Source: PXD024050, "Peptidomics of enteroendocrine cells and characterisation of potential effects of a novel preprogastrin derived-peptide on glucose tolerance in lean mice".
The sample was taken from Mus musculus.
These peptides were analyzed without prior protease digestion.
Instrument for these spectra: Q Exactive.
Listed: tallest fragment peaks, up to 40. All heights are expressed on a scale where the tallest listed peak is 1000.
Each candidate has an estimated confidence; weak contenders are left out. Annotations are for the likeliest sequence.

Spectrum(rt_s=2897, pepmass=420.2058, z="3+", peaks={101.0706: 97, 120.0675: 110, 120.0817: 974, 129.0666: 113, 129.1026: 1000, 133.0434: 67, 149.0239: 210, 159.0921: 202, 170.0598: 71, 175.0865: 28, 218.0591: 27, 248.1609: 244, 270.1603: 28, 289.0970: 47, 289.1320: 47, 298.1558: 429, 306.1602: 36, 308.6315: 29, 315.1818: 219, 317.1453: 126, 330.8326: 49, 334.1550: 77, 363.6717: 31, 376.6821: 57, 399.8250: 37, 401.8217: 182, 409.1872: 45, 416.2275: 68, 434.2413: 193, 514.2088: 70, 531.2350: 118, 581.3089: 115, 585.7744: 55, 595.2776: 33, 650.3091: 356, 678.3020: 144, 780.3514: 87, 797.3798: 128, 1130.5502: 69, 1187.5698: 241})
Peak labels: 120.0675 (y1); 248.1609 (y2); 434.2413 (y3); 581.3089 (y4); 1130.5502 (y8); 1187.5698 (y9); 129.0666 (b2); 289.0970 (b3); 531.2350 (b5); 678.3020 (b6); 416.2275 (y3-H2O); 585.7744 (y9-NH3++); 514.2088 (b5-NH3); 101.0706 (a2); 650.3091 (a6); 218.0591 (internal GC(cam)); 289.1320 (internal C(cam)K); 306.1602 (internal FW-CO); 315.1818 (internal WK); 334.1550 (internal FW); 409.1872 (internal NFF); 120.0817 (imm(F)); 133.0434 (imm(C(cam))); 159.0921 (imm(W))
Match: AGC(cam)KNFFWKT
Confidence: 99%
Could also be: none
Modified residues: carbamidomethylation on C3
Elemental formula: C59H83N15O14S
Matched intensity: 60%
Cleavages seen: 8 of 9
Precursor neutral mass: 1257.596 Da
Residues the ladder does not order: K4-N5